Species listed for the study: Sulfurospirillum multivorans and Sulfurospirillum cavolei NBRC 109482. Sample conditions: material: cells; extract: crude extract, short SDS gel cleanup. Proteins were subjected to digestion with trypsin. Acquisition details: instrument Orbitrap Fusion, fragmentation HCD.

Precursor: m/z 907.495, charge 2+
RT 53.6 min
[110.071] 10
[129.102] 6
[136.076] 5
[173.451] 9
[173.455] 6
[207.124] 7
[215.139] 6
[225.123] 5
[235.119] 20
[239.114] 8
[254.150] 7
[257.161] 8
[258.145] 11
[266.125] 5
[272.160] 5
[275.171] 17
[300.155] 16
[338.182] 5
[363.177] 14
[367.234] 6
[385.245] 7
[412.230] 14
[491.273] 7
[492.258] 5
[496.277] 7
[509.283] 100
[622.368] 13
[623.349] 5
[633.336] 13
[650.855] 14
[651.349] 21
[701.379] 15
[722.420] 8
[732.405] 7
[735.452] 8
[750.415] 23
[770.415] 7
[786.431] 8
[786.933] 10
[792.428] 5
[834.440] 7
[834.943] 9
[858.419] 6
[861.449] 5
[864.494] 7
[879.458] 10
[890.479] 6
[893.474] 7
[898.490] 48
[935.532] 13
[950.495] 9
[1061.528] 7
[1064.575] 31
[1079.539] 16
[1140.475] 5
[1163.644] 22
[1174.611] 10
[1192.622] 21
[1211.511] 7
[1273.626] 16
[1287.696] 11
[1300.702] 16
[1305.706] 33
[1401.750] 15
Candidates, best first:
1) ELGITHVEAELLPHQK	99%
Chemical formula: C81H132N22O25; Monoisotopic mass: 1812.9734 Da; Explained intensity: 90%; Cleavages seen: 14 of 15; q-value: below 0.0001
Labelled peaks: [(110.071, "imm H"), (129.102, "y1-H2O"), (207.124, "int PH-CO"), (215.139, "a2"), (225.123, "b2-H2O"), (235.119, "int PH"), (239.114, "int TH"), (257.161, "y2-H2O"), (258.145, "y2-NH3"), (266.125, "int HQ"), (272.160, "a3"), (275.171, "y2"), (300.155, "b3"), (338.182, "int THV"), (363.177, "int PHQ"), (385.245, "int LGIT"), (412.230, "y3"), (491.273, "y4-H2O"), (492.258, "y4-NH3"), (496.277, "b5-H2O"), (509.283, "y4"), (622.368, "y5"), (623.349, "a6"), (633.336, "b6-H2O"), (650.855, "y11^2+"), (651.349, "b6"), (701.379, "y12^2+"), (722.420, "a7"), (732.405, "b7-H2O"), (735.452, "y6"), (750.415, "b7"), (770.415, "b14^2+"), (786.431, "y14^2+"), (786.933, "y14^2+ M+1"), (834.440, "b15^2+"), (834.943, "b15^2+ M+1"), (861.449, "b8-H2O"), (864.494, "y7"), (879.458, "b8"), (898.490, "precursor-H2O^2+"), (935.532, "y8"), (950.495, "b9"), (1061.528, "b10-H2O"), (1064.575, "y9"), (1079.539, "b10"), (1163.644, "y10"), (1174.611, "b11-H2O"), (1192.622, "b11"), (1287.696, "b12-H2O"), (1300.702, "y11"), (1305.706, "b12"), (1401.750, "y12")]